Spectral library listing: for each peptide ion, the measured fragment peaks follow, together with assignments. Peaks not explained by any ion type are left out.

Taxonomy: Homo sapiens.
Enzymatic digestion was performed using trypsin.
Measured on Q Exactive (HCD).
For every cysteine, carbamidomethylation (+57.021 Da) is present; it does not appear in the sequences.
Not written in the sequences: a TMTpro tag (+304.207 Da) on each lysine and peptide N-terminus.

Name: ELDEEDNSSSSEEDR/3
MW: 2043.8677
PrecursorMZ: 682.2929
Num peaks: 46
102.055 59 imm(E)
112.087 7 imm(R-NH3)
147.076 5 internal SS-CO
157.061 10 internal SS-H2O
158.092 9 y1-NH3
175.071 5 internal SS
175.119 57 y1
199.071 7 internal SE-H2O
202.082 7 internal NS
217.082 12 internal SE
227.066 12 internal DE-H2O
229.118 5 internal LD
230.077 8 internal DN
241.082 13 internal EE-H2O
245.077 16 internal DE
259.092 6 internal EE
273.119 7 y2-NH3
290.146 26 y2
305.214 9 whole tag
356.108 9 internal DEE-H2O
374.119 4 internal DEE
406.262 11 a1
419.188 18 y3
434.257 72 b1
519.346 7 a2
529.330 6 b2-H2O
547.341 38 b2
548.231 15 y4
635.263 30 y5
644.357 5 b3-H2O
662.368 100 b3
704.285 5 y6-H2O
722.295 53 y6
763.415 13 a4
791.319 4 y7-H2O
791.410 60 b4
809.326 47 y7
878.348 5 y8-H2O
892.460 6 a5
896.359 30 y8
920.453 18 b5
993.377 10 y9-NH3
1010.402 14 y9
1035.480 23 b6
1108.405 8 y10-NH3
1125.427 8 y10
ID confidence: 90%

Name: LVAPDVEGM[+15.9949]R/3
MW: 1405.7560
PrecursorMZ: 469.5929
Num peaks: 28
102.055 4 imm(E)
112.087 3 imm(R-NH3)
158.093 10 y1-NH3
175.119 18 y1
185.092 15 internal PD-CO
213.087 40 internal PD
284.125 2 internal APD
305.214 26 whole tag
312.155 5 internal PDV
315.178 29 y3-CH4SO
378.188 5 y7-CH4SO++
379.176 11 y3
390.304 29 a1
410.187 3 y7++
418.299 100 b1
444.221 29 y4-CH4SO
489.372 11 a2
508.219 10 y4
517.367 73 b2
543.289 39 y5-CH4SO
560.410 3 a3
588.405 32 b3
607.288 11 y5
658.316 48 y6-CH4SO
722.314 11 y6
755.369 25 y7-CH4SO
800.484 7 b5
819.367 4 y7
ID confidence: 99%